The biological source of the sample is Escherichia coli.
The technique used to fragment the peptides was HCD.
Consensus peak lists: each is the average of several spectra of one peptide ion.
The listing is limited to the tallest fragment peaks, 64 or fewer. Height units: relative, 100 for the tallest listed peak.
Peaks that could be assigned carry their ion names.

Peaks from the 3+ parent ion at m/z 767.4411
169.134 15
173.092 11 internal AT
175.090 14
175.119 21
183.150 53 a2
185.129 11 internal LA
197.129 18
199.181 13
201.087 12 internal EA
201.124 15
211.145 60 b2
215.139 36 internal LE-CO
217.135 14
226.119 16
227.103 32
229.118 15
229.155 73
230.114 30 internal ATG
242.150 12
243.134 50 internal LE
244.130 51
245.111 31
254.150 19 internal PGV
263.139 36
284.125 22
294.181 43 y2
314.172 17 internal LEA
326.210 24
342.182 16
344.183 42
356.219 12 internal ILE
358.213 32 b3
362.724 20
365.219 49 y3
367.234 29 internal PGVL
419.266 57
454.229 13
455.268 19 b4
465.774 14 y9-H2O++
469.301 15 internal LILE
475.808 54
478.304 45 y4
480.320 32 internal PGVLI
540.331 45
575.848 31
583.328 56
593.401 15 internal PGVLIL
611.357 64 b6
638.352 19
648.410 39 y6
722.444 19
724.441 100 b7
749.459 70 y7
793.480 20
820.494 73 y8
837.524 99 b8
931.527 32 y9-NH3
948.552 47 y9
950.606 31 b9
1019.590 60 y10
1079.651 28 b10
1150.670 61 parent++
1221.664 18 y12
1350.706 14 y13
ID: PIFPGVLILEAMAQATGILAFK, probability 99%
Modified residues: none
Calculated monoisotopic mass: 2299.3014 Da
Intensity explained: 62%
Backbone bonds with an ion: 16 of 21
Source protein: 3-hydroxyacyl-[acyl-carrier-protein] dehydratase FabZ (fabZ, P0A6Q6)
Protein positions: 59-80
Protein's organism: Escherichia coli